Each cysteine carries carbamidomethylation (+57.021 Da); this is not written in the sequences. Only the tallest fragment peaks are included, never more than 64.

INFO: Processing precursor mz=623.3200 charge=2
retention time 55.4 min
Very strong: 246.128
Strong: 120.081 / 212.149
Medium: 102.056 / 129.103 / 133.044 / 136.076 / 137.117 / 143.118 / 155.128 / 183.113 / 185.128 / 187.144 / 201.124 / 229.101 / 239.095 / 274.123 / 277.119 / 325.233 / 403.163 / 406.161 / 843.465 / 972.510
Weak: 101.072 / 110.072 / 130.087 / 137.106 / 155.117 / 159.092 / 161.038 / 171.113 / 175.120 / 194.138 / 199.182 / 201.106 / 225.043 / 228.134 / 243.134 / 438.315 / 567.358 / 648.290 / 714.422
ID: CLEEFELLGK[Label:13C(6)15N(2)]
Match confidence: firm, 99%
Mods: a heavy SILAC label on K10 | Error: +4.2 ppm | Explained intensity: 68% | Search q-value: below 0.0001 | Neutral mass: 1244.625 Da
Marked peaks:
246.128 a2
120.081 imm. F
212.149 y2
137.117 y1-H2O
325.233 y3
133.044 a1
972.510 y8
274.123 b2
102.056 imm. E
277.119 internal EF
155.128 y1
403.163 b3
406.161 internal EEF
843.465 y7
143.118 internal LG-CO
194.138 y2-H2O
438.315 y4
567.358 y5
714.422 y6
243.134 internal LE
171.113 internal LG

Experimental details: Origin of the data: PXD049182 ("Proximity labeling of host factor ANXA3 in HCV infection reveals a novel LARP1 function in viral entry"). Recorded for this sample: organism: Homo sapiens; hepatitis C virus; strain: Huh7.5; material: cell lysate streptavidin pull-down; extract: biotinylated proteins, streptavidin enrichment, in-gel trypsin digest. Cleavage enzyme: trypsin. The instrument in this experiment was Q Exactive; ions were fragmented by HCD.